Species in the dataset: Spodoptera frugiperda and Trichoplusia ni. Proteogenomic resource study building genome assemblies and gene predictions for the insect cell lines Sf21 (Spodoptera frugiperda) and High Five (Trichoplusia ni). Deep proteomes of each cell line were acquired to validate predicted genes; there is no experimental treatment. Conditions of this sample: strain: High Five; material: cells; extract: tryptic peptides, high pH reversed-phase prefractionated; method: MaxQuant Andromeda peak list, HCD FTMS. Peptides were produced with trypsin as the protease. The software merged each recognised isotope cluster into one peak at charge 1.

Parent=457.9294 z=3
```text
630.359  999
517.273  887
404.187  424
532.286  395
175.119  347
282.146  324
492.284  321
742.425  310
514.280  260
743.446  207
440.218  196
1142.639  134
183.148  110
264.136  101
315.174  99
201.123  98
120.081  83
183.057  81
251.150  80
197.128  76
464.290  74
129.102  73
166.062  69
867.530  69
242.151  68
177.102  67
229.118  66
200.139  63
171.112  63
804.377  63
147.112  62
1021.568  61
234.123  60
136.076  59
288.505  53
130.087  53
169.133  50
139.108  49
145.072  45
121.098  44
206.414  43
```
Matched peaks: 175.119 y1+ | 404.187 y3+ | 517.273 y4+ | 630.359 y5+ | 743.446 y6+ | 251.150 b2+ | 532.286 b5+ | 315.174 b6++ | 742.425 b7+ | 514.280 b5-H2O+ | 264.136 internal PPS-H2O | 282.146 internal PPS | 492.284 internal PPSPL
Plausible peptides:
1) LHPPSPLLLNDR - 0.99
Chemical formula: C62H102N18O17
Precursor error: -0.5 ppm
Bonds covered: 7 of 11
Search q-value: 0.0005
Measured neutral mass: 1370.766 Da